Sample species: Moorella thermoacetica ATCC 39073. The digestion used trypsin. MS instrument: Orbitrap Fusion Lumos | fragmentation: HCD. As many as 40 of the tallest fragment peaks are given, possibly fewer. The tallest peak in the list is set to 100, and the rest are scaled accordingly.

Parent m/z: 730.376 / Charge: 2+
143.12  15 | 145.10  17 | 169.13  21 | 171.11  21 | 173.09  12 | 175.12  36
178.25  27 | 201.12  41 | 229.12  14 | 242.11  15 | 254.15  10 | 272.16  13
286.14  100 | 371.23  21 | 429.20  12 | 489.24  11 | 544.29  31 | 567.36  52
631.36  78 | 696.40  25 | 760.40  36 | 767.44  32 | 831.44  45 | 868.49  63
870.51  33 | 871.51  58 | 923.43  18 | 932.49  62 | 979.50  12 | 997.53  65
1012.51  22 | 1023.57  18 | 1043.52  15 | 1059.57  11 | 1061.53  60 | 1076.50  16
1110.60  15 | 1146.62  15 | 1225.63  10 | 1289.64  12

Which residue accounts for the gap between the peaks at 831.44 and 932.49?
Gap of 101.05 observed, consistent with residue mass 101.05 for threonine (T).

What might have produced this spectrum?
VADIETAEPIM[Oxidation]VR
How sure: secure
Other possibilities: -

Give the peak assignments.
286.14 = b3, 631.36 = y5, 997.53 = y9-CH4SO, 868.49 = y8-CH4SO, 932.49 = y8, 1061.53 = y9, 567.36 = y5-CH4SO, 831.44 = y7, 201.12 = internal DI-CO, 175.12 = y1, 760.40 = y6, 767.44 = y7-CH4SO, 696.40 = y6-CH4SO, 171.11 = b2, 145.10 = internal TA-CO, 143.12 = a2, 1043.52 = y9-H2O, 229.12 = internal DI, 1289.64 = y11, 429.20 = internal ADIE, 173.09 = internal TA

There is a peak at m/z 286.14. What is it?
For m/z 286.14, the assignment is b3: the first 3 residues (VAD), charge 1+.

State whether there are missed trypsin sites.
The peptide contains none.

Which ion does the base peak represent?
m/z 286.14, ion b3, the first 3 residues (VAD), charge 1+.

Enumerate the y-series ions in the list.
y1, y5, y6, y7, y8, y9 and y11.